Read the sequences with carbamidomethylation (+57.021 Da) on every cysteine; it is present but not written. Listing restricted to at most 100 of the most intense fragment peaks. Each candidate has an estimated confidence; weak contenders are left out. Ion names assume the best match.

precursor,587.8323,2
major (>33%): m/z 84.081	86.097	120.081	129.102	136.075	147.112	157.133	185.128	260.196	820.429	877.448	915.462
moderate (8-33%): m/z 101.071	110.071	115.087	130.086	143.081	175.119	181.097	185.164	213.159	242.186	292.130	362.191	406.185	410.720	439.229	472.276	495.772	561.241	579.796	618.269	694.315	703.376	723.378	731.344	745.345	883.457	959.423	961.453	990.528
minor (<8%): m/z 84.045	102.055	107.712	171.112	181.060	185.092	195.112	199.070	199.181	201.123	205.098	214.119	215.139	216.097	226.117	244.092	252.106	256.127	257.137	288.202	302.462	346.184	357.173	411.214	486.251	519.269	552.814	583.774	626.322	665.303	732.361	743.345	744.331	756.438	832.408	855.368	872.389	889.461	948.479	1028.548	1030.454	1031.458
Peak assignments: y1 (147.112) | y2 (260.196) | y4 (472.276) | y6 (723.378) | y6^2 (362.191) | y7 (820.429) | y7^2 (410.720) | y8 (877.448) | y8^2 (439.229) | y9 (990.528) | y9^2 (495.772) | b2 (185.128) | b7 (703.376) | b9 (915.462) | b10 (1028.548) | y1-18 (129.102) | y1-17 (130.086) | y2-18 (242.186) | a2 (157.133) | int(IG) (171.112) | int(GPHN) (406.185) | int(PHNPD) (561.241) | Imm-K-17 (84.081) | Imm-L/I (86.097) | Imm-H (110.071)
Suggested sequence: ALIGPHNPDLK, 99%
Matched intensity: 60%; Backbone bonds with an ion: 7 of 10; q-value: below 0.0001; Source protein: Presequence protease, mitochondrial (A0A7M7PZH9); Protein's organism: Nasonia vitripennis; Stretches of unproven order: A1-L2, H6-N7, P8-D9

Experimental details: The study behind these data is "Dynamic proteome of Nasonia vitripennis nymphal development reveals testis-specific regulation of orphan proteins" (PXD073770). Species: Nasonia vitripennis. enzyme=trypsin. MS instrument: Q Exactive HF.